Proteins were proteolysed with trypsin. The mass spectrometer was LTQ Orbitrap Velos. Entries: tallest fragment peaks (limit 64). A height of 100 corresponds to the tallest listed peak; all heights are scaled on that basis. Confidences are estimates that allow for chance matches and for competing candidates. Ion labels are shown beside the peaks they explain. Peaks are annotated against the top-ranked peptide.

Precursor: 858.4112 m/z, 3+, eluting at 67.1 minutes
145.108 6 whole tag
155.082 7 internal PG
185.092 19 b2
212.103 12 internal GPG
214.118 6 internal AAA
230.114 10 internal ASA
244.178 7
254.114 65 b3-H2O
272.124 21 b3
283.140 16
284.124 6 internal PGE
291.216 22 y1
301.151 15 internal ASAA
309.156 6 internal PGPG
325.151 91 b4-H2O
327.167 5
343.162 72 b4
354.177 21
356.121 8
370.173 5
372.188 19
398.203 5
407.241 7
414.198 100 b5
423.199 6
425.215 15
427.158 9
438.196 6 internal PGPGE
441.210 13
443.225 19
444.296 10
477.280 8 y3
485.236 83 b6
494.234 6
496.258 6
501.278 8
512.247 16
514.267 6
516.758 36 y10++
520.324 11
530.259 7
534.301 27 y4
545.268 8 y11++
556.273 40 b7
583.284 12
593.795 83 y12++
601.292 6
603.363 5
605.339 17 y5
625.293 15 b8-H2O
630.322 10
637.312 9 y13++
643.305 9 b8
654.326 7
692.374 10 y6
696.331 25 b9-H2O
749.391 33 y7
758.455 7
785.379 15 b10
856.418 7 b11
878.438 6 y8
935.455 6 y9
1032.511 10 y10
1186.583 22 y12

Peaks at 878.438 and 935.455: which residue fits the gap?
The spacing comes out at 57.017. That corresponds to glycine (G), residue mass 57.021.

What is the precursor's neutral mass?
Computed: 2572.212 Da. Method: (m/z − 1.00728) × 3.

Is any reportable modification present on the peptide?
Yes, list acetylation on the N-terminus and an iTRAQ 4-plex tag on K30.

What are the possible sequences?
(+42.01)-AASAAAASAAAASAASGSPGPGEGSAGGEK(+144.10) (very high)

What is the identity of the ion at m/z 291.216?
m/z 291.216 is due to y1, that is, the last residue (K), charge 1+.